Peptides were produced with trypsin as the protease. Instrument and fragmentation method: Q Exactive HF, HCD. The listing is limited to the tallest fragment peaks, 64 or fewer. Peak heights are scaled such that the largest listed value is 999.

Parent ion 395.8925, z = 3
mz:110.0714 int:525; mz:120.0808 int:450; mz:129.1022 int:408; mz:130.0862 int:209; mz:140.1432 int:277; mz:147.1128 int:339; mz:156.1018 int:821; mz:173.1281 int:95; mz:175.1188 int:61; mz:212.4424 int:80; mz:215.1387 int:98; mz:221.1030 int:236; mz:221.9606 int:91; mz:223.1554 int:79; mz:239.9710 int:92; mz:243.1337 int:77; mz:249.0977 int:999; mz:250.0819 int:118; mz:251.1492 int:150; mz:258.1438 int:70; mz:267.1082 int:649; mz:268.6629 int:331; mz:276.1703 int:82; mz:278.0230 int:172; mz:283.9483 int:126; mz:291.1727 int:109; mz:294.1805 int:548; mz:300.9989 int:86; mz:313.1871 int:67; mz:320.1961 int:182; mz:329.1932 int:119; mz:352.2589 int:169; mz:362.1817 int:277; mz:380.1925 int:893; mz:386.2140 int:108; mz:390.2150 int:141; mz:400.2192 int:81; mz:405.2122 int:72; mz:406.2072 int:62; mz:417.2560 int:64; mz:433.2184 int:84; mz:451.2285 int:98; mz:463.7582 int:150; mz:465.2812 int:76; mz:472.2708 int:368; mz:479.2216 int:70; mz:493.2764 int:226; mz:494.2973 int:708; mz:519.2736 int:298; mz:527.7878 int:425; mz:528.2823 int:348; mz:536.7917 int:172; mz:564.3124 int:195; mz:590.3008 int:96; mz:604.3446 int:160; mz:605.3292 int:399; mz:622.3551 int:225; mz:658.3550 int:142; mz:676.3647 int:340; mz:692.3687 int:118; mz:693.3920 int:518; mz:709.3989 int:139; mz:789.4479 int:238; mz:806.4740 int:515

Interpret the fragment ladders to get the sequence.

Neutral mass 1184.656 Da (precursor m/z 395.8925, 3+).

y-ion series, C-terminus onward, starting at 19.018 (water plus a proton):
y1 147.1128: +128.0950 = K
y2 294.1805: +147.0677 = F
y? 494.2973: +200.1168 = tentatively L/I + S, or T + V, order unknown
y? 622.3551: +128.0578 = Q
y? 693.3920: +71.0369 = A
y? 806.4740: +113.0820 = L/I
From the final y ion to the whole peptide (MH+): 379.19 = residues not identified by this step

In the b series, reading runs from the N-terminus and begins at a proton (1.007):
b2 243.1337: +242.1264 = tentatively E + L/I, or K + N, order unknown
b3 380.1925: +137.0588 = H
b4 493.2764: +113.0839 = L/I
b5 564.3124: +71.0360 = A
b6 692.3687: +128.0563 = Q
From the last b ion up to MH+ less water: 475.28 = residues not identified by this step

These singly charged ions give only part of the sequence: <242.1264>HLAQ<200.1168>FK. Each L may be isoleucine.

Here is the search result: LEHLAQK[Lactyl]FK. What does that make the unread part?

242.1264 Da is LE, whose residues add up to 242.127.
200.1168 Da is K[Lactyl], whose residues add up to 200.116.
The whole peptide comes to 1184.655 Da, against 1184.656 measured.

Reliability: strong, 90%
Fragment annotation: y1 (147.1128); y2 (294.1805); y3 (494.2973); y4 (622.3551); y5 (693.3920); y6 (806.4740); y7^2+ (472.2708); y8^2+ (536.7917); b2 (243.1337); b3 (380.1925); b4 (493.2764); b5 (564.3124); b6 (692.3687); y1-18 (129.1022); y1-17 (130.0862); y2-18 (276.1703); y4-18 (604.3446); y4-17 (605.3292); y5-17 (676.3647); y6-17 (789.4479); y7-17^2+ (463.7582); y8-18^2+ (527.7878); y8-17^2+ (528.2823); b3-18 (362.1817); a2 (215.1387); a4 (465.2812); precursor-17^3+ (390.2150); int HL-28 (223.1554); int EH-18 (249.0977); int HL (251.1492); int EH (267.1082); int LAQ (313.1871); int AQK[Lactyl] (400.2192); int EHLA (451.2285); Imm-H (110.0714); Imm-F (120.0808)